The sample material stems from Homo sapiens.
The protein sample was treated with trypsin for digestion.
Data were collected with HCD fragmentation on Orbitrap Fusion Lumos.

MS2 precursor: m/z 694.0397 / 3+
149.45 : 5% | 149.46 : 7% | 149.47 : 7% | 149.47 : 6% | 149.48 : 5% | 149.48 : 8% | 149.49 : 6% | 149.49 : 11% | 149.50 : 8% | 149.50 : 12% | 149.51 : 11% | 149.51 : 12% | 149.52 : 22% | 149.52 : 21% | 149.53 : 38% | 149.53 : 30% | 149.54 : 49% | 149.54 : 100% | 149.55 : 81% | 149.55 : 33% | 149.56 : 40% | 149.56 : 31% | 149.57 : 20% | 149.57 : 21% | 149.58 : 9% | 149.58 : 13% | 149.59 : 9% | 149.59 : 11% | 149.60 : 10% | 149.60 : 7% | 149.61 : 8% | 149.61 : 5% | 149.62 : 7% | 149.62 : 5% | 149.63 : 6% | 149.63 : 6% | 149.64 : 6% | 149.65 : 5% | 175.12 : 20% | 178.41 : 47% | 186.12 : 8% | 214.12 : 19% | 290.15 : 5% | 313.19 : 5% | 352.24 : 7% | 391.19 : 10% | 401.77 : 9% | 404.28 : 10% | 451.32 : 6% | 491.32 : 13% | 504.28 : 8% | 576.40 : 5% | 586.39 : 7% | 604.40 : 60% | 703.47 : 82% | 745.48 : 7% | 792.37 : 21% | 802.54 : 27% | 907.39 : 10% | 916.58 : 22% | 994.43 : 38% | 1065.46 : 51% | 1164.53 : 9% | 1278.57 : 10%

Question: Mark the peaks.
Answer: 175.12 y1, 290.15 y2, 313.19 internal VVN, 391.19 y3, 404.28 b1, 491.32 b2, 504.28 y4, 576.40 a3, 586.39 b3-H2O, 604.40 b3, 703.47 b4, 792.37 y6, 802.54 b5, 907.39 y7, 916.58 b6, 994.43 y8, 1065.46 y9, 1164.53 y10, 1278.57 y11

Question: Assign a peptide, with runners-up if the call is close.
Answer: [+304.2071]-VSLVVNVASDC[+57.0215]QLTDR
Probability: 99%

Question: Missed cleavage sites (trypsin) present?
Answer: Zero.

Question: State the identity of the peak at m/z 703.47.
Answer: The ion b4 gives the peak at m/z 703.47; it corresponds to the first 4 residues (VSLV), charge 1+.

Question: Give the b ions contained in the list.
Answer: b1, b2, b3, b4, b5 and b6.

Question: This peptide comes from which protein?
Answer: Probable glutathione peroxidase 8 (GPX8, Q8TED1), residues 69 to 84.